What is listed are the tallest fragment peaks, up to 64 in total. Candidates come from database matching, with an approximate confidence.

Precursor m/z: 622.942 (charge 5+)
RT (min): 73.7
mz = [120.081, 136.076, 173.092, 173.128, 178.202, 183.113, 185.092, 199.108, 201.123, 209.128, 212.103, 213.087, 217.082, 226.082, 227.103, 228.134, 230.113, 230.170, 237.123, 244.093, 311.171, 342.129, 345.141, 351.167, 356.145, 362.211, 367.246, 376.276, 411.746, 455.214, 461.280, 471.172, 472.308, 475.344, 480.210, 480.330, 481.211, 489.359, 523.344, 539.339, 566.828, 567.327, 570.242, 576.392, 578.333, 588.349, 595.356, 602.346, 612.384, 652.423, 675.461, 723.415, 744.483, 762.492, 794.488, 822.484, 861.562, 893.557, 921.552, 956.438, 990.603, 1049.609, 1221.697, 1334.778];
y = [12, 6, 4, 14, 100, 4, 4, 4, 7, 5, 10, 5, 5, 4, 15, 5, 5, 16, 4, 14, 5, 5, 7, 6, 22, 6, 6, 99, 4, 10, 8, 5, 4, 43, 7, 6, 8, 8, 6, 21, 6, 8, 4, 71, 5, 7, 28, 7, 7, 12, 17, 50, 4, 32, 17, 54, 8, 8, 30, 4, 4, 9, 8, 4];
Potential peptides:
* RPLIDQVVQTALSETQDPEEVSVTVK[TMT6plex] (0.99)
Chemical formula: C132[13C]4H229N34[15N]O47 | Monoisotopic mass: 3109.6710 Da | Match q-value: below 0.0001 | Observed mass: 3109.674 Da
Peak assignments: 376.276 is y1, 576.392 is y3, 822.484 is b7, 723.415 is b6, 475.344 is y2, 762.492 is y5, 921.552 is b8, 595.356 is b5, 356.145 is int PEE, 675.461 is y4, 794.488 is a7, 230.170 is cleaved tag, 227.103 is int PE, 244.093 is int DQ, 173.128 is int LS-CO, 455.214 is int PEEV, 212.103 is int QT-H2O, 1049.609 is b9, 461.280 is b8^2, 1221.697 is b11, 861.562 is y6, 893.557 is a8, 567.327 is b10-H2O^2+i, 201.123 is int LS, 602.346 is b11-H2O^2, 345.141 is int TQD, 480.330 is b4, 362.211 is b6^2, 367.246 is b3, 566.828 is b10-H2O^2, 213.087 is int DP, 471.172 is int DPEE, 228.134 is int QV, 230.113 is int QT, 342.129 is int DPE, 578.333 is b5-NH3, 217.082 is int SE, 183.113 is int LS-H2O, 173.092 is int TA, 990.603 is y7, 411.746 is b7^2, 1334.778 is b12, 185.092 is int DP-CO, 744.483 is y5-H2O, 199.108 is int PE-CO

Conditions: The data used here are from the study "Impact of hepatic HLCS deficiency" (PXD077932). The sample originates from Mus musculus. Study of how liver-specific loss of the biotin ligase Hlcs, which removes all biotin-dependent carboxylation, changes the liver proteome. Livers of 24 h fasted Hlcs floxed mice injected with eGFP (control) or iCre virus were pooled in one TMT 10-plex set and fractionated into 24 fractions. The sample: run type: fraction series; material: liver; genotype: Hlcs floxed; time: 24 h fasted; tmt mix: eGFP-injected control and iCre-injected Hlcs liver knockout; fraction: 15. Digestion was done with trypsin. Measured on Orbitrap Fusion Lumos (HCD).